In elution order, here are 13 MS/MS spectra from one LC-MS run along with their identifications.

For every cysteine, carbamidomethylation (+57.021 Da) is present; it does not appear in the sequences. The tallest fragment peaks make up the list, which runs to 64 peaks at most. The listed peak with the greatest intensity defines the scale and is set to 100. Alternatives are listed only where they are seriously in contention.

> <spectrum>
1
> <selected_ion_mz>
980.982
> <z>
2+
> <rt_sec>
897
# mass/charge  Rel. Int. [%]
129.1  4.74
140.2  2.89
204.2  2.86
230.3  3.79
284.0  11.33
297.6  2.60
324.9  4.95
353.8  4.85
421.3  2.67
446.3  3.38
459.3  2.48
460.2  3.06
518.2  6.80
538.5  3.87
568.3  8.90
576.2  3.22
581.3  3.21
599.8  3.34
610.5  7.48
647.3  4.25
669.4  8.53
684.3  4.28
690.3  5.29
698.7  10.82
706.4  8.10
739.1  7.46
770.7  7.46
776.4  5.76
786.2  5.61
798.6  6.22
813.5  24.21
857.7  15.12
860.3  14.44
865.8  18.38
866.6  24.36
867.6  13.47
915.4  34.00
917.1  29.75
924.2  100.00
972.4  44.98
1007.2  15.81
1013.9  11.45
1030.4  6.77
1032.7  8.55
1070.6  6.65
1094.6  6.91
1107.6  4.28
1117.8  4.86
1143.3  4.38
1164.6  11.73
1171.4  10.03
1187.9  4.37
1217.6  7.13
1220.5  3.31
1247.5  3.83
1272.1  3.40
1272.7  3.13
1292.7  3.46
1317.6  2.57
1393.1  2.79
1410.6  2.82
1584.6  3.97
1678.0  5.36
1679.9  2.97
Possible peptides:
1. VRPNSDLSNSTGQSPHHK [0.90]
Calculated mass: 1959.9511 Da | Observed mass: 1959.949 Da
Peak labels:
ion	m/z
y1-18	129.1
y2	284.0
y3	421.3
y4	518.2
b6	669.4
b10	1070.6
b11	1171.4
y12	1292.7

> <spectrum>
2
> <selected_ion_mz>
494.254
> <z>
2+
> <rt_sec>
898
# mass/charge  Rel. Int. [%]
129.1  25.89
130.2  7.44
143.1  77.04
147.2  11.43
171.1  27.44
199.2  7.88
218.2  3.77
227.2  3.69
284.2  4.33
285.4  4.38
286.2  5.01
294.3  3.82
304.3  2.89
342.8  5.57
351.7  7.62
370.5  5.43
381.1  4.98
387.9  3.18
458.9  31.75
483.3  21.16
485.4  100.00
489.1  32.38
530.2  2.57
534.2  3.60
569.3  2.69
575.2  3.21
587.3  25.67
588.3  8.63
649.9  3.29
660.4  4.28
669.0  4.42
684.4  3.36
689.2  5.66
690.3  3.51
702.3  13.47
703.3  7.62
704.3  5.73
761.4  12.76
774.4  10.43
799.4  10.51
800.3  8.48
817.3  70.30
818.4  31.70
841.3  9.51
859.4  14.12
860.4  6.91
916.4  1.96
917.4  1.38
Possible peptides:
1. AVDDFRHK [0.99]
Calculated mass: 986.4934 Da | Observed mass: 986.493 Da
Peak labels:
ion	m/z
y1-18	129.1
a2	143.1
y1	147.2
b2	171.1
y2	284.2
b3	286.2
y4(2+)	294.3
y5(2+)	351.7
y7(2+)	458.9
precursor-18(2+)	485.4
b5-18	530.2
y4-18	569.3
y4	587.3
y4+i	588.3
y5-18	684.4
y5	702.3
y5+i	703.3
b6	704.3
y6-18	799.4
y6	817.3
y6+i	818.4
b7	841.3
y7	916.4
y7+i	917.4

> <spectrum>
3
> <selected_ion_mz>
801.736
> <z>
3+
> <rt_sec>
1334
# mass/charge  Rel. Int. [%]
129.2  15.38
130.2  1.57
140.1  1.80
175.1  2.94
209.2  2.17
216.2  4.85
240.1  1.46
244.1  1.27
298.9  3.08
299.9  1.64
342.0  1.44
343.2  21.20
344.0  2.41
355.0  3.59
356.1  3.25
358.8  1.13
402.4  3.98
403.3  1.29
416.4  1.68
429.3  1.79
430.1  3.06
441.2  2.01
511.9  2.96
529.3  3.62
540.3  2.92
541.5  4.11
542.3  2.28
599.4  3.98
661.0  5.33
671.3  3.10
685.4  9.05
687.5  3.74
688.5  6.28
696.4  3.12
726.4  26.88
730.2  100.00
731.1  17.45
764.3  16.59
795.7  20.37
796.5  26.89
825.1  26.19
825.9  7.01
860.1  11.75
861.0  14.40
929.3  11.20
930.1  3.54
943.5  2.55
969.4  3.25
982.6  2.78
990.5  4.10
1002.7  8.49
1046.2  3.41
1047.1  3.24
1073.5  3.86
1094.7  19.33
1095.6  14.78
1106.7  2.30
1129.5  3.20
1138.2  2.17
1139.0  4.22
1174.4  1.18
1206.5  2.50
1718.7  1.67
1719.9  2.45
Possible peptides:
1. SKPSFHAPEPKPHYDPADRAR [0.99]
Calculated mass: 2402.1880 Da | Observed mass: 2402.186 Da
Peak labels:
ion	m/z
y1	175.1
b2	216.2
y3	402.4
y3+i	403.3
b5-18	529.3
y10(2+)	599.4
y6	685.4
y19(3+)	730.2
precursor-18(3+)	795.7
y14(2+)	825.1
b15(2+)	860.1
y16(2+)	929.3
y17(2+)	1002.7
y18(2+)	1046.2
y19(2+)	1094.7
b11	1206.5
b15	1718.7
y15	1719.9

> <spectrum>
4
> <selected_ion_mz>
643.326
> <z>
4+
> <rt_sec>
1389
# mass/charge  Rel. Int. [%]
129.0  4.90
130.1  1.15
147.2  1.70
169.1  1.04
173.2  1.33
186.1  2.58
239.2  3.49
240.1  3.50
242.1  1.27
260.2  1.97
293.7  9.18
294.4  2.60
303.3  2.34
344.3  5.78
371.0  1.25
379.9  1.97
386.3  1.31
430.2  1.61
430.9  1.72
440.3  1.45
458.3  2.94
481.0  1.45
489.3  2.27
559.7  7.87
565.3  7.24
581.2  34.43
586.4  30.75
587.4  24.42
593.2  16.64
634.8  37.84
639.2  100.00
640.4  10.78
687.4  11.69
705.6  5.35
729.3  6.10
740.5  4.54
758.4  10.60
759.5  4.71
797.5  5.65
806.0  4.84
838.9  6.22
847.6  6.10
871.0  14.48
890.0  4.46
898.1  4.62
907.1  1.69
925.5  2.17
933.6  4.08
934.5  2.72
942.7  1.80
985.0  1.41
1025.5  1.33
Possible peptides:
1. QKEAGLSQSHDDLSNTTATPSVRK [0.90]
Calculated mass: 2569.2732 Da | Observed mass: 2569.275 Da
Peak labels:
ion	m/z
b2-18	239.2
b2-17	240.1
y5(2+)	293.7
y2	303.3
y6(2+)	344.3
y4	489.3
y11(2+)	581.2
y5	586.4
precursor-18(4+)	639.2
y6	687.4
y21(3+)	729.3
y7	758.4
y7+i	759.5
b15(2+)	806.0
b17-18(2+)	898.1

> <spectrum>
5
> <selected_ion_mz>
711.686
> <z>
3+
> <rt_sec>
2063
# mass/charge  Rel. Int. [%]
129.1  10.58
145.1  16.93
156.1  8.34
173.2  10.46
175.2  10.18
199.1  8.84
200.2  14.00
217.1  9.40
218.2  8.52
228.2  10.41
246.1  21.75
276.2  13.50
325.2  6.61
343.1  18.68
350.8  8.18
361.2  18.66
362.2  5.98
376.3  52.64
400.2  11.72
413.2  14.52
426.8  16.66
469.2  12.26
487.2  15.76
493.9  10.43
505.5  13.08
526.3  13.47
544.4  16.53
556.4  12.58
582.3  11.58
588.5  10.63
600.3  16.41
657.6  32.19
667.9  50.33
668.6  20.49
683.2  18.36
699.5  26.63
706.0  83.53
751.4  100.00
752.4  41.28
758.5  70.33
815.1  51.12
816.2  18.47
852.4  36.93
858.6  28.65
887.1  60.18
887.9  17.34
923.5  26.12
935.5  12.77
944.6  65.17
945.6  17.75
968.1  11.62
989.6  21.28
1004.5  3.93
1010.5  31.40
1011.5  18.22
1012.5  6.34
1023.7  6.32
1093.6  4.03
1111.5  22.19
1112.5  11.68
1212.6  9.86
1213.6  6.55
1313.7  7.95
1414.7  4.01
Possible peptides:
1. SGTDGSLTTTTTSATPQLHTR [0.99]
Calculated mass: 2132.0346 Da | Observed mass: 2132.036 Da
Peak labels:
ion	m/z
b2	145.1
y1	175.2
b3	246.1
y2	276.2
b4-18	343.1
b4	361.2
b4+i	362.2
y6(2+)	376.3
y3	413.2
y7(2+)	426.8
b6-18	487.2
y4	526.3
y10(2+)	556.4
b7-18	600.3
y12(2+)	657.6
precursor-18(3+)	706.0
y6	751.4
y6+i	752.4
y14(2+)	758.5
y15(2+)	815.1
y7	852.4
y16(2+)	858.6
y17(2+)	887.1
y8	923.5
y18-18(2+)	935.5
y18(2+)	944.6
b11-18	1004.5
y9	1010.5
y9+i	1011.5
y20(2+)	1023.7
y10-18	1093.6
y10	1111.5
y10+i	1112.5
y11	1212.6
y11+i	1213.6
y12	1313.7
y13	1414.7

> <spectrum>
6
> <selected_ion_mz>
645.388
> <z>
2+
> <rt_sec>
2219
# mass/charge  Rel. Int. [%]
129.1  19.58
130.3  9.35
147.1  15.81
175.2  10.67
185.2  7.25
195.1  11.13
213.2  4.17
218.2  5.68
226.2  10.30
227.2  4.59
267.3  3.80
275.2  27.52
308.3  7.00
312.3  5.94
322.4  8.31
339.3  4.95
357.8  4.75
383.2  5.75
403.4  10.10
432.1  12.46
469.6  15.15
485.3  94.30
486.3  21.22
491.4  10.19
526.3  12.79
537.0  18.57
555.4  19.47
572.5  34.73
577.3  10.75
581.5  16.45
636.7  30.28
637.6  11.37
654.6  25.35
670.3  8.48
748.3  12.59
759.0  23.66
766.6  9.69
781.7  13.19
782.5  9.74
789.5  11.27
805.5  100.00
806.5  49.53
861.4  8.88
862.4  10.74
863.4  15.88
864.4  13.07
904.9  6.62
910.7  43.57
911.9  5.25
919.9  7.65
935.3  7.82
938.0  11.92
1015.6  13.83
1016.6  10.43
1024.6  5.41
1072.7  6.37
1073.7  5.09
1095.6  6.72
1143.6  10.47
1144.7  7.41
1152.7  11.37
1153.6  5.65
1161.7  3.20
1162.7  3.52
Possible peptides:
1. HGLLRLDPIGAK [0.99]
Calculated mass: 1288.7616 Da | Observed mass: 1288.761 Da
Peak labels:
ion	m/z
y1-18	129.1
y1	147.1
b2	195.1
y2	218.2
y3	275.2
b3	308.3
b7(2+) or b4-18	403.4
y5	485.3
y5+i	486.3
b10(2+)	537.0
b11(2+)	572.5
b5	577.3
precursor-18(2+)	636.7
b7	805.5
b7+i	806.5
b9	1015.6
b9+i	1016.6
b10	1072.7
b10+i	1073.7
y10	1095.6
b11	1143.6
b11+i	1144.7
y11	1152.7
y11+i	1153.6

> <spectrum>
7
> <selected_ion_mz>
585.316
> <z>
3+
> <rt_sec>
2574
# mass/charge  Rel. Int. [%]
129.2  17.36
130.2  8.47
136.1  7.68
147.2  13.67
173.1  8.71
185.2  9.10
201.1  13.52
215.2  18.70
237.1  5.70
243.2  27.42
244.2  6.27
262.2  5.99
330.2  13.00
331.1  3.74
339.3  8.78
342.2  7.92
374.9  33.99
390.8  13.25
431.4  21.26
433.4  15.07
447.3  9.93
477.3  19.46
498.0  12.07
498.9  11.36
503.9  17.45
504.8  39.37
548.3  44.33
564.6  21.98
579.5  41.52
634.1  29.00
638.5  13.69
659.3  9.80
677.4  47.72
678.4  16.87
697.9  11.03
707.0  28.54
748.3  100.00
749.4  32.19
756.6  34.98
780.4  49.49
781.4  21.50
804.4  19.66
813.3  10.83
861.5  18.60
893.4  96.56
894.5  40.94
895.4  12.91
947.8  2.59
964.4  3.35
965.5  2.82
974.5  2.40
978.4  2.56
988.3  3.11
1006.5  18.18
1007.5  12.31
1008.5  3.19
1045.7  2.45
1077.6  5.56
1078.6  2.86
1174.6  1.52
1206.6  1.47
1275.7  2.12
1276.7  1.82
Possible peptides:
1. LEVHTEALIAEASKDK [0.99]
Calculated mass: 1752.9258 Da | Observed mass: 1752.926 Da
Peak labels:
ion	m/z
y1-18	129.2
y1	147.2
a2	215.2
b2	243.2
y2	262.2
y6(2+)	339.3
b3	342.2
y7(2+)	374.9
b7(2+)	390.8
y8(2+)	431.4
b8(2+)	447.3
y4	477.3
b9(2+)	503.9
y14(3+)	504.8
y5	548.3
precursor-18(3+)	579.5
y12(2+)	638.5
y6-18	659.3
y6	677.4
y6+i	678.4
y13-18(2+)	697.9
y13(2+)	707.0
y7	748.3
y7+i	749.4
y14(2+)	756.6
b7	780.4
b7+i	781.4
b15(2+)	804.4
y8	861.5
b8	893.4
b8+i	894.5
y9	974.5
b9	1006.5
b9+i	1007.5
y10	1045.7
b10	1077.6
b10+i	1078.6
y11	1174.6
b11	1206.6
y12	1275.7
y12+i	1276.7

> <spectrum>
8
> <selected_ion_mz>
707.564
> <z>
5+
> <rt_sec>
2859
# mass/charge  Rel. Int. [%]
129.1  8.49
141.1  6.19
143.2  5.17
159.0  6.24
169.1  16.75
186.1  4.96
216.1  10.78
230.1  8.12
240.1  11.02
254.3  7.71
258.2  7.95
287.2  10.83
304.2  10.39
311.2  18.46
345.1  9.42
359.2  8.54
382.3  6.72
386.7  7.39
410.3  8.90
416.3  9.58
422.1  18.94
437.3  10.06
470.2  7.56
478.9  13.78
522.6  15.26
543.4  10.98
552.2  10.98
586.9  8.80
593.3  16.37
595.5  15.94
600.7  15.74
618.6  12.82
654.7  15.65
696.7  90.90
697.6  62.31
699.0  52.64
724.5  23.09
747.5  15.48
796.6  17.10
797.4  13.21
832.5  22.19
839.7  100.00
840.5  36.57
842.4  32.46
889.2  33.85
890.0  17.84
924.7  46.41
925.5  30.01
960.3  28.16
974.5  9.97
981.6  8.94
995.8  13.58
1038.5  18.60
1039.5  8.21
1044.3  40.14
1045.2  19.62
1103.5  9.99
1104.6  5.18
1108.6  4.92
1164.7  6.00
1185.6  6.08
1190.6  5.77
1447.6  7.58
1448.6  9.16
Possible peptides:
1. FRPENQTTESQEPAAAVGGAVSAAMVKPHPTVQK [0.99]
Calculated mass: 3532.7733 Da | Observed mass: 3532.784 Da
Peak labels:
ion	m/z
y1-18	129.1
y2-17	258.2
b2	304.2
b6(2+)	386.7
b7(2+)	437.3
b9(2+)	552.2
y18(3+)	593.3
y11(2+)	618.6
y22(3+)	696.7
b12(2+)	724.5
y17(2+)	839.7
y18(2+)	889.2
y19(2+)	924.7
y20(2+)	960.3
b8	974.5
y21(2+)	995.8
y22(2+)	1044.3
b9	1103.5
b9+i	1104.6
y23(2+)	1108.6
y10	1164.7
b24(2+)	1185.6
b10	1190.6
b12	1447.6

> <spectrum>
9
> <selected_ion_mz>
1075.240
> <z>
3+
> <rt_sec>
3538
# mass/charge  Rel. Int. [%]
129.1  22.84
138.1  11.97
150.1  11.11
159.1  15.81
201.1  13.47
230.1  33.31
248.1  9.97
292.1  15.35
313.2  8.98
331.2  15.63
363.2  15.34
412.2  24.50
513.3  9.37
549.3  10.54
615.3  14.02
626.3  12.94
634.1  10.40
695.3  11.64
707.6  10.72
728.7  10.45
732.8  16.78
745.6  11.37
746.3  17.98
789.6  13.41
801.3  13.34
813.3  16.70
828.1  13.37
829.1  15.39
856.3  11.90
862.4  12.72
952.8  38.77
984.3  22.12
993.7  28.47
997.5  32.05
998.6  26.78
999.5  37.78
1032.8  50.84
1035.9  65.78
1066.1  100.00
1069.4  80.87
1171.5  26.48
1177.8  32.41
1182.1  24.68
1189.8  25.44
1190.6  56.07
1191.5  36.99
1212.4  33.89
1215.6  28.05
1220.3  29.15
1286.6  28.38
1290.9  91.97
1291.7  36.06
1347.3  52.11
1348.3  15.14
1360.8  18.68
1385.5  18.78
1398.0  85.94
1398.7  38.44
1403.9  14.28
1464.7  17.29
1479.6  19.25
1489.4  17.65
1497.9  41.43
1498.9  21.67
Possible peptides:
1. TQTVTISDTANAVKSEIPTKDVPIVHTETK [0.90]
Calculated mass: 3222.6984 Da | Observed mass: 3222.698 Da
Peak labels:
ion	m/z
y1-18	129.1
b2	230.1
y2	248.1
b3-18	313.2
b3	331.2
b4-18	412.2
b5-18	513.3
y5	615.3
b6-18	626.3
y11(2+)	634.1
y13(2+)	732.8
y14(2+)	789.6
precursor-18(3+)	1069.4
y22(2+)	1189.8
y24(2+)	1290.9
y25(2+)	1347.3
y26(2+)	1398.0
y13	1464.7
y28(2+)	1497.9

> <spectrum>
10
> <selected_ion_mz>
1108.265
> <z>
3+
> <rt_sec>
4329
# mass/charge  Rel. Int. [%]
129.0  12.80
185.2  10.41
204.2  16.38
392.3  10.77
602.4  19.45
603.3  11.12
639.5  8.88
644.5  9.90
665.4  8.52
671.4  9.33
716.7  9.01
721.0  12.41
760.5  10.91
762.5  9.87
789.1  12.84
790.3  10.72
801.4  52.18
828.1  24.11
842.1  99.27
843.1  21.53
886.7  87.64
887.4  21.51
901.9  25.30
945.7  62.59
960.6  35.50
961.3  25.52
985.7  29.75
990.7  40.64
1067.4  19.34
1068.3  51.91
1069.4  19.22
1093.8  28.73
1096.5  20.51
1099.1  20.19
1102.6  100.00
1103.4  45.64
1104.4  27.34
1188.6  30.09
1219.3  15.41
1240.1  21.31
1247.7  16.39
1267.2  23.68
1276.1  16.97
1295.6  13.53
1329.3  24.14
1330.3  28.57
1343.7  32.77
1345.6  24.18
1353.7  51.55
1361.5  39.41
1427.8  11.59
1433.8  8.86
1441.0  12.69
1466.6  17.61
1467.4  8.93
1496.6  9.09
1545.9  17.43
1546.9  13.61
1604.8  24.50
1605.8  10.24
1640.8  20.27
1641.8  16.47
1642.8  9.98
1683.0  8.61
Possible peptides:
1. RASAGPVPGAVVIAEGLHPSLPSPTGNSTPLGTSK [0.90]
Calculated mass: 3321.7681 Da | Observed mass: 3321.773 Da
Peak labels:
ion	m/z
a1 or y1-18	129.0
y4	392.3
y6	602.4
b7	639.5
b18(2+)	842.1
y9-17	887.4
y19(2+)	945.7
y10	961.3
b21(2+)	990.7
precursor-18(3+)	1102.6
b27(2+)	1267.2
y14	1343.7
b29(2+)	1361.5
y30(2+)	1441.0
b31(2+)	1466.6
b17	1545.9
b17+i	1546.9
y17	1640.8
y17+i	1641.8
b18	1683.0

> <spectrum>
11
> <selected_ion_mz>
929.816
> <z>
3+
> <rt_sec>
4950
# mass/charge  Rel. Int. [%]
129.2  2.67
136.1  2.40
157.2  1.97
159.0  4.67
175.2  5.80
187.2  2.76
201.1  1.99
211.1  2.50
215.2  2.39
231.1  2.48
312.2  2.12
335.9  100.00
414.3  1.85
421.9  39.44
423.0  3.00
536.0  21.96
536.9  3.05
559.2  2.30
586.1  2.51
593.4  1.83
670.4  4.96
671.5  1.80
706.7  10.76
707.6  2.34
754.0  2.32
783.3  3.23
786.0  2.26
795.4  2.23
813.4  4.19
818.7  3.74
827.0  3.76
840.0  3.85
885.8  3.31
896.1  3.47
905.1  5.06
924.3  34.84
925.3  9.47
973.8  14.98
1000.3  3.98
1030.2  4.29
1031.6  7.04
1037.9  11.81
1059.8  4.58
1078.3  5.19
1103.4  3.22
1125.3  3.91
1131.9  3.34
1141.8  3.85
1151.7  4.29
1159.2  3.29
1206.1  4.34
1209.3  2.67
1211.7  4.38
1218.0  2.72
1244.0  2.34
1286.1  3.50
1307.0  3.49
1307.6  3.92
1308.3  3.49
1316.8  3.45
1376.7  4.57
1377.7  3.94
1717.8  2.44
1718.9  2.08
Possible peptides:
1. RTLGLGSLYGENDLLDLDGDPLRER [0.90]
Calculated mass: 2786.4199 Da | Observed mass: 2786.426 Da
Peak labels:
ion	m/z
a1	129.2
immonium Y	136.1
y1-18	157.2
y1	175.2
y5(2+)	335.9
y7(2+)	421.9
y9(2+)	536.0
y5	670.4
y5+i	671.5
y12(2+)	706.7
y15(2+)	885.8
y16-18(2+)	905.1
b18(2+)	973.8
b20(2+)	1059.8
y22(2+)	1209.3
b13	1376.7
b13+i	1377.7
b16	1717.8
b16+i	1718.9

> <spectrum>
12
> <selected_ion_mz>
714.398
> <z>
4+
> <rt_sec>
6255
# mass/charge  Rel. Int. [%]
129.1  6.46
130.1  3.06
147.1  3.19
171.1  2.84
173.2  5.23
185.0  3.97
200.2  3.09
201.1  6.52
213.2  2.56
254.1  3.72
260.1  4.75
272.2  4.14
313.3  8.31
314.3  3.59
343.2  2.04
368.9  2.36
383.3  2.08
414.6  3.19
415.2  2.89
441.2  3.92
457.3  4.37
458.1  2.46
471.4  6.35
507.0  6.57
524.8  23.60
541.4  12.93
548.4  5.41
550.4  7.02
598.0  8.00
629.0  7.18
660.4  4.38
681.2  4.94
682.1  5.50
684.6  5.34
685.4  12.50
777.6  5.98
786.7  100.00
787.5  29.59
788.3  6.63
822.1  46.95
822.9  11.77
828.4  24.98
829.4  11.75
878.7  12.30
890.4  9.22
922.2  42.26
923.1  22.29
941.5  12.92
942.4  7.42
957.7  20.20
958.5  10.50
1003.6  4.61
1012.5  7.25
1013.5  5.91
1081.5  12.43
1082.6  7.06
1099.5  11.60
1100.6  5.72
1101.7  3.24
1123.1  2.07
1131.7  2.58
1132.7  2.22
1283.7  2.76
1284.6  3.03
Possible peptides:
1. KALPSSEDLASLAPDLDKITESLSLLK [0.99]
Calculated mass: 2853.5587 Da | Observed mass: 2853.563 Da
Peak labels:
ion	m/z
y1-18	129.1
y1	147.1
b2	200.2
y2	260.1
b3	313.3
y14(3+)	524.8
b11-18(2+)	541.4
b11(2+)	550.4
y6	660.4
a7	685.4
y14(2+)	786.7
y15(2+)	822.1
b8	828.4
b8+i	829.4
y16(2+)	878.7
y8	890.4
y17(2+)	922.2
b9	941.5
b9+i	942.4
y18(2+)	957.7
y9	1003.6
b10	1012.5
b10+i	1013.5
b11-18	1081.5
b11-18+i	1082.6
b11	1099.5
b11+i	1100.6
y10	1131.7
b13	1283.7

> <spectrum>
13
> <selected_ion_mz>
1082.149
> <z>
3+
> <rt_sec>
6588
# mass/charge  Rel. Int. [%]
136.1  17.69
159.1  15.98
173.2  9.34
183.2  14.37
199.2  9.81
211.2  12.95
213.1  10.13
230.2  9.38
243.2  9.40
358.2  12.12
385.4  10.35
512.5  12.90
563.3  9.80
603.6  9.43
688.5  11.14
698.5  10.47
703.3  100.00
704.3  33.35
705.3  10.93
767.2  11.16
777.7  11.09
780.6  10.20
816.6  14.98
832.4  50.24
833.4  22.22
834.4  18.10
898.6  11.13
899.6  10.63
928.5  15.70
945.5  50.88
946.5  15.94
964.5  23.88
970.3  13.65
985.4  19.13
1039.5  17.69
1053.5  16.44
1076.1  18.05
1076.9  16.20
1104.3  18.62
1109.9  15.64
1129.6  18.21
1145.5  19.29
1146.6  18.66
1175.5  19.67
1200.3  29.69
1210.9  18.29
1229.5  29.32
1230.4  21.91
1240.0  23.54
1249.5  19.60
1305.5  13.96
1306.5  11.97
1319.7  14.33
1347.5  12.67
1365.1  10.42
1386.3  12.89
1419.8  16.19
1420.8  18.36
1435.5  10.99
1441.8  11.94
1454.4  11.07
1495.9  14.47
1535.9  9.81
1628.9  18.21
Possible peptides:
1. TQQFFDEM(+15.99)ADPDLLEESSSLLEPNEMGR [0.90]
Calculated mass: 3243.4224 Da | Observed mass: 3243.425 Da
Peak labels:
ion	m/z
b2-17	213.1
b2	230.2
b3	358.2
y6	703.3
y6+i	704.3
b6	767.2
y7	832.4
y7+i	833.4
y8-17	928.5
y8	945.5
y8+i	946.5
precursor-18(3+)	1076.1
y10	1145.5
y21(2+)	1175.5
b10	1229.5
b10+i	1230.4
y22(2+)	1240.0
y12	1319.7
b25(2+)	1441.8
b27(2+)	1535.9

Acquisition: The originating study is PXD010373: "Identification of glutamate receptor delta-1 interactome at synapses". organism=Mus musculus. Synaptic membranes from P15 brains; IP with anti-GluD1 or rabbit IgG cross-linked to protein G magnetic beads; on-bead trypsin/LysC digestion, C18 StageTip; nanoLC C18 50 cm, 100 min gradient; Orbitrap Fusion, HCD, ion trap MS/MS. Cleavage enzyme: trypsin. Acquired on Orbitrap Fusion Lumos with HCD. Fragment tolerance: 0.5 m/z.